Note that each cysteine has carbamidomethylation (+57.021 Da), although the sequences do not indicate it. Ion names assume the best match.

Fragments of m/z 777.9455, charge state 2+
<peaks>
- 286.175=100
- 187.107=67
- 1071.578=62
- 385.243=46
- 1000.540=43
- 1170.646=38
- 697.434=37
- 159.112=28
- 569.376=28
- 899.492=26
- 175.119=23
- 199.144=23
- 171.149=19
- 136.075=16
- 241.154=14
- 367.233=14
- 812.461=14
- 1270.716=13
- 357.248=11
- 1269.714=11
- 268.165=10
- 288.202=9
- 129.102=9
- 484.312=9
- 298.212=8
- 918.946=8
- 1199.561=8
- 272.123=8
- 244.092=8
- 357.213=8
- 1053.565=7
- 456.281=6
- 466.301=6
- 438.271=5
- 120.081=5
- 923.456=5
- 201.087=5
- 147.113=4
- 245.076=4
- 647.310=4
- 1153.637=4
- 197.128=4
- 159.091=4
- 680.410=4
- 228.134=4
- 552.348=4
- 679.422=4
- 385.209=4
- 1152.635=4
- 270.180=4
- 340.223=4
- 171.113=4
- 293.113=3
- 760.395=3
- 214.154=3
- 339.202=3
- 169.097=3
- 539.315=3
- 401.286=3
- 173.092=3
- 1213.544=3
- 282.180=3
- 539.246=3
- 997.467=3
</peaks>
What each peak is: a2 = 159.112 | b2-H2O = 169.097 | VA internal = 171.113 | VV-CO internal = 171.149 | AT internal = 173.092 | y1 = 175.119 | b2 = 187.107 | VV internal = 199.144 | DQ internal = 244.092 | b3-H2O = 268.165 | VVA internal = 270.180 | PAL internal = 282.180 | b3 = 286.175 | y2 = 288.202 | VVV internal = 298.212 | a4 = 357.248 | b4-H2O = 367.233 | b4 = 385.243 | y3 = 401.286 | b5-H2O = 466.301 | b5 = 484.312 | y5-NH3 = 552.348 | y5 = 569.376 | y6-NH3 = 680.410 | y6 = 697.434 | y7 = 812.461 | y8 = 899.492 | y9 = 1000.540 | y10-H2O = 1053.565 | y10 = 1071.578 | y11-H2O = 1152.635 | y11-H2O 13C = 1153.637 | y11 = 1170.646 | y12 = 1269.714 | y12 13C = 1270.716
Rank 1: SVVVVATSDQPALIR
Certainty: 85%
Alternatives: SVVVVATSDQPALLR 15%
Elemental formula: C68H119N19O22; Calculated monoisotopic mass: 1553.8777 Da; Intensity explained: 81%; Order not fixed by the main ion series: S1-V2, P11-A12

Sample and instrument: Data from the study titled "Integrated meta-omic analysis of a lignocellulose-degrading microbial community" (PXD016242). Enzyme used for proteolysis: trypsin. Acquisition details: instrument Q Exactive, fragmentation HCD.